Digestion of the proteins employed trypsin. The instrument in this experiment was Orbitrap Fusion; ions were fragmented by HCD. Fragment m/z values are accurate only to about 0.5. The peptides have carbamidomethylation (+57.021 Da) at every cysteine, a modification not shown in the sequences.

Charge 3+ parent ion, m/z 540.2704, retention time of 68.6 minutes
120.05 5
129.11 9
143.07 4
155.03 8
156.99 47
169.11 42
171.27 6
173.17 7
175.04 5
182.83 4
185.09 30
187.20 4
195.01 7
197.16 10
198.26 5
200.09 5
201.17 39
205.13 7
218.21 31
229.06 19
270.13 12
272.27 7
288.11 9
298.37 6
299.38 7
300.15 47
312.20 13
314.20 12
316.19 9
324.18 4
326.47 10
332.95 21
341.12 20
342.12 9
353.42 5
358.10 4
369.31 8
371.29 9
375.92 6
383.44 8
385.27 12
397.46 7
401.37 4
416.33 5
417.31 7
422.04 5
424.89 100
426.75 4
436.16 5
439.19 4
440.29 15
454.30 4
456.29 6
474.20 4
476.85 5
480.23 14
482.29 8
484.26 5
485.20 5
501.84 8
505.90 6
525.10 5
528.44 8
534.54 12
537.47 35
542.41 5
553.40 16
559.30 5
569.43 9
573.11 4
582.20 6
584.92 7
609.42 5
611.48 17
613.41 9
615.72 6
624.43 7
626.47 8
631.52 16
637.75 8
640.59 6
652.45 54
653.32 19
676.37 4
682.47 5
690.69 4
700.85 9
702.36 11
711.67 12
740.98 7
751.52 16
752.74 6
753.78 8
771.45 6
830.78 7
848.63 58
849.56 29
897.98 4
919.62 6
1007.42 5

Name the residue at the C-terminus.
Residue: lysine (K).

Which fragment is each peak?
y2+ 218.21, y4+ 480.23, y5+ 537.47, y6+ 652.45, y7+ 751.52, y8+ 848.63, y8++ 424.89, y9+ 919.62, b2+ 185.09, b3+ 300.15, b6+ 613.41, b8+ 771.45, y1-H2O+ 129.11, y2-NH3+ 201.17, y3-NH3+ 316.19, a2+ 156.99, a3+ 272.27, a4+ 385.27, parent-H2O+++ 534.54, imm. F 120.05, y6+ 13C 653.32, y8+ 13C 849.56

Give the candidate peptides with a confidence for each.
ALDIAESAPVDGFDAK (99%)

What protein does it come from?
Malate dehydrogenase (mdh, A9W386), residues 44 to 59.

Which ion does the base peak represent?
m/z 424.89 corresponds to y8++, i.e. the last 8 residues (PVDGFDAK), charge 2+.

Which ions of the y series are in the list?
y2, y4, y5, y6, y7, y8 and y9.